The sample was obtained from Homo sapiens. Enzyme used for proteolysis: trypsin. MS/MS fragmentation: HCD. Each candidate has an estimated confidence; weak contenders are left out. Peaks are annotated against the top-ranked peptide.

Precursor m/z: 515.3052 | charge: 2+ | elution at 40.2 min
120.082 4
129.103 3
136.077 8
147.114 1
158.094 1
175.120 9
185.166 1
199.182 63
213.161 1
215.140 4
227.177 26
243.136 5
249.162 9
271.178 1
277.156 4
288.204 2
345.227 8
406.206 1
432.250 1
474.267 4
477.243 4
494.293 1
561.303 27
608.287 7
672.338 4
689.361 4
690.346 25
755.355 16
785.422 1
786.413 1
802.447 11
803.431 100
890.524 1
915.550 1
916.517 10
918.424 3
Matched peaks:
175.120 y1+ +R
288.204 y2+ +L
345.227 y3+ +G
474.267 y4+ +E
561.303 y5+ +S
690.346 y6+ +Q[Deamidated]
803.431 y7+ +L
916.517 y8+ +I
227.177 b2+ +II
158.094 y1-NH3+
271.178 y2-NH3+
672.338 y6-H2O+
785.422 y7-H2O+
199.182 a2+
215.140 int. LQ[Deamidated]-CO
243.136 int. LQ[Deamidated]
Plausible peptides:
* IILQ[Deamidated]SEGLR - 99%
Formula: C45H80N12O15 | Theoretical neutral mass: 1028.5866 Da | Error: +9.0 ppm | Share of listed intensity explained: 78% | Bonds covered: 8 of 8 | Protein: Cell cycle checkpoint protein RAD1 (RAD1, O60671) | Protein positions: 156-164 | Protein's organism: Homo sapiens | Stretches of unproven order: none